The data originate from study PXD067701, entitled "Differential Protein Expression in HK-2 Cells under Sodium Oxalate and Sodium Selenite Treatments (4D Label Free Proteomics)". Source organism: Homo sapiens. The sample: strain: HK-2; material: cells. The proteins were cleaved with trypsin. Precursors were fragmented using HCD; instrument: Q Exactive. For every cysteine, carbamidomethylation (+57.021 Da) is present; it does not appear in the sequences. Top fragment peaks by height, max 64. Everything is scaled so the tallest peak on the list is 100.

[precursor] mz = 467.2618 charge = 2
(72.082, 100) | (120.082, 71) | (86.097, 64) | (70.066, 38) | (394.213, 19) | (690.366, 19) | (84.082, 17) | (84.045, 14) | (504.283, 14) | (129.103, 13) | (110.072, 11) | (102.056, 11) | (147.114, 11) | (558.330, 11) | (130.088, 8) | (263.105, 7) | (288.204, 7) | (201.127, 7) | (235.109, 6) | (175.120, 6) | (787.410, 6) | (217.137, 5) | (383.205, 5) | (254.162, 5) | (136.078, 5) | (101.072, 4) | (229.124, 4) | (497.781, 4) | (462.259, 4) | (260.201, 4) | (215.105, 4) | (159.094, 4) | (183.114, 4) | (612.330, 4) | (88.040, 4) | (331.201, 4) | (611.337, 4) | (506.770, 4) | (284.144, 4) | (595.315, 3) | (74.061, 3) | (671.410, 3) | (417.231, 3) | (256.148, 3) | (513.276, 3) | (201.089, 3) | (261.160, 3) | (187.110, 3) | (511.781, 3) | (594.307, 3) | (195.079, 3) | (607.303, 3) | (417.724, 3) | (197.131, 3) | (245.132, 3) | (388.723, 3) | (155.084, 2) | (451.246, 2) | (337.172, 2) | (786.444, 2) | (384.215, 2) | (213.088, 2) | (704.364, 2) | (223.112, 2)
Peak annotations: y1 +K = 147.114, y2 +N = 261.160, y5 +PSL = 558.330, y6 +L = 671.410, y7 +D = 786.444, b2 +FD = 263.105, b7 = 787.410, y1-H2O = 129.103, y1-NH3 = 130.088, a2 = 235.109, immonium P = 70.066, immonium K-NH3 = 84.082, immonium L/I = 86.097, immonium D = 88.040, immonium F = 120.082
Ranked matches:
  FDLPSLNK, probability 65%
Neutral mass: 932.509 Da